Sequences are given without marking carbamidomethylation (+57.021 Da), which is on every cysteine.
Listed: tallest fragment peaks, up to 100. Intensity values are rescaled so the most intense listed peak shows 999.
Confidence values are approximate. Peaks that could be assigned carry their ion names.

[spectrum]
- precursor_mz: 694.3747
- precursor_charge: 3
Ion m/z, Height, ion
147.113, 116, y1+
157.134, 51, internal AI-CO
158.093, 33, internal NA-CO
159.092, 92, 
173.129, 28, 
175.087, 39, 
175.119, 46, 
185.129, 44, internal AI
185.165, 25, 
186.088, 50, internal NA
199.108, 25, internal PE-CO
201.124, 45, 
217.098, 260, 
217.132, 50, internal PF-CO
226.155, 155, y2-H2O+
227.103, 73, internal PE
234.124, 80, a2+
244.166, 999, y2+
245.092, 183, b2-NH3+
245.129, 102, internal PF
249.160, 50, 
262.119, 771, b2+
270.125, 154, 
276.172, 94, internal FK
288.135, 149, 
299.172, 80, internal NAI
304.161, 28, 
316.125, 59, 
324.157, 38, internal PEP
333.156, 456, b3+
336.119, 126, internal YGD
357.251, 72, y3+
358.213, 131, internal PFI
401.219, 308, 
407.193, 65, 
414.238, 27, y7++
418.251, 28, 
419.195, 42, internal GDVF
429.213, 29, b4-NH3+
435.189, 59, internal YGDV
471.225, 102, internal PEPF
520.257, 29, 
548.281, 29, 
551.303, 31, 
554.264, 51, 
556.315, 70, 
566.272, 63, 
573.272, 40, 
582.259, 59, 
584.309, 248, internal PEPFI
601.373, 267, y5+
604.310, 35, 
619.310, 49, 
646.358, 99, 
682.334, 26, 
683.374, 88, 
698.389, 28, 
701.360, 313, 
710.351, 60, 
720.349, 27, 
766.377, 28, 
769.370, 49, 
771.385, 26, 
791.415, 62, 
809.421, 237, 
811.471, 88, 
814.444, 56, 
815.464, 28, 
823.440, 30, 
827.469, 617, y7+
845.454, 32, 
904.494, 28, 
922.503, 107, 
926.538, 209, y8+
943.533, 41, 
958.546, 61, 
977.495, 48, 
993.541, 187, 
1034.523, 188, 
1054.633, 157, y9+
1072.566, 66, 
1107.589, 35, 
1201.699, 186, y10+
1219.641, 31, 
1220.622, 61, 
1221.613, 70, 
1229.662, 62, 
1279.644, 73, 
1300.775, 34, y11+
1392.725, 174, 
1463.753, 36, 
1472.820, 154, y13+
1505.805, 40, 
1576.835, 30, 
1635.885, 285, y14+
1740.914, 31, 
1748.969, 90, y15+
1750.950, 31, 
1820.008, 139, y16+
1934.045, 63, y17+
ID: FNAIYGDVFKVPEPFIPK, 50%; else FNALYGDVFKVPEPFIPK, 50%
Leucine and isoleucine cannot be told apart here.
Precursor neutral mass: 2080.102 Da

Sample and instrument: The sample derives from Enterobacter cloacae. Sample conditions: strain: ATCC 23355; material: cell lysate; extract: streptavidin enrichment of click-labelled proteins. Proteins were digested with trypsin. The experiment used Q Exactive Plus as its mass spectrometer. Fragment m/z values are singly charged equivalents where a charge could be assigned, and as recorded otherwise.